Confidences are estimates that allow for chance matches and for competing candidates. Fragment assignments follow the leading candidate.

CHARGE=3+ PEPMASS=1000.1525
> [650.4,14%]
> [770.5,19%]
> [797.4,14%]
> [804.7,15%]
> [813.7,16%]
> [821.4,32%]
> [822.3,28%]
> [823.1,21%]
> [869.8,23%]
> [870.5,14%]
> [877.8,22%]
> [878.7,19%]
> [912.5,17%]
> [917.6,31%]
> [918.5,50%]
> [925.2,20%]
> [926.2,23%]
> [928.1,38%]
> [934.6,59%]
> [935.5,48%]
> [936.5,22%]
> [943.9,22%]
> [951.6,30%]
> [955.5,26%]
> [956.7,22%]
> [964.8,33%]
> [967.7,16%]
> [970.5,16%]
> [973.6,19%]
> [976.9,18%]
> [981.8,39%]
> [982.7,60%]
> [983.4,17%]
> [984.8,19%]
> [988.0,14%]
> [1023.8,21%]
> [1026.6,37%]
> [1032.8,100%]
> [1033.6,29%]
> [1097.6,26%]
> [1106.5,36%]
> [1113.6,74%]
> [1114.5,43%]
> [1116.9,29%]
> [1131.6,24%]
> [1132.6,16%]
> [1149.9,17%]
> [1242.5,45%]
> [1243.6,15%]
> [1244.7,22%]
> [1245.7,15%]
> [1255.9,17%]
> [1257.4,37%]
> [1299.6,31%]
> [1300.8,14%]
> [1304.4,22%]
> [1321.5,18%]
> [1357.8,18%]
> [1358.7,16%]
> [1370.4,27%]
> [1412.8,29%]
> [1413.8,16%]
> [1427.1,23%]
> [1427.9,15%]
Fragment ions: {"y5": 650.4, "y6 +F": 797.4, "y7 +D": 912.5, "y8 +N": 1026.6, "y9 +S": 1113.6, "y10 +E": 1242.5, "y12 +GL": 1412.8, "y14++ +TQ": 821.4, "y16++ +LL": 934.6, "y18++ +PV": 1032.8, "y19++ +F": 1106.5, "y20++ +S": 1149.9, "y22++ +TN": 1257.4, "y23++ +Q": 1321.5, "b10": 1131.6, "b11 +L": 1244.7, "b12 +L": 1357.8, "b15-H2O++": 813.7, "y9 iso1": 1114.5, "b10 iso1": 1132.6, "y10 iso1": 1243.6, "b11 iso1": 1245.7, "b12 iso1": 1358.7, "y12 iso1": 1413.8}
Possible peptides:
1. EDLQTNSFPVLLTQGLESNDFEM[+15.9949]LNK 99%
Formula: C130H204N32O47S; Theoretical neutral mass: 2997.4277 Da; Precursor mass error: +2.6 ppm; Explained intensity: 42%; Protein match: WD repeat-containing protein 43 (WDR43, Q15061); Location: 455-480; Taxon: Homo sapiens; Residues whose order the peaks leave open: E1-L3, T5-N6, P9-V10, T13-Q14, G15-L16, E22-K26

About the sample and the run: The sample analysed here came from Homo sapiens. CARPID: dCasRx-guided biotin ligase labelling of lncRNA-proximal proteins in HEK293T cells, streptavidin enrichment of biotinylated proteins, digestion and quantitative LC-MS/MS. The sample: strain: HEK293T; material: cells; treatment: bait: MALAT1-targeting guide RNA; method: CARPID proximity labelling, LC-MS/MS. The enzyme used for digestion was trypsin. Fragments were measured at unit resolution, so match them within 0.5 m/z.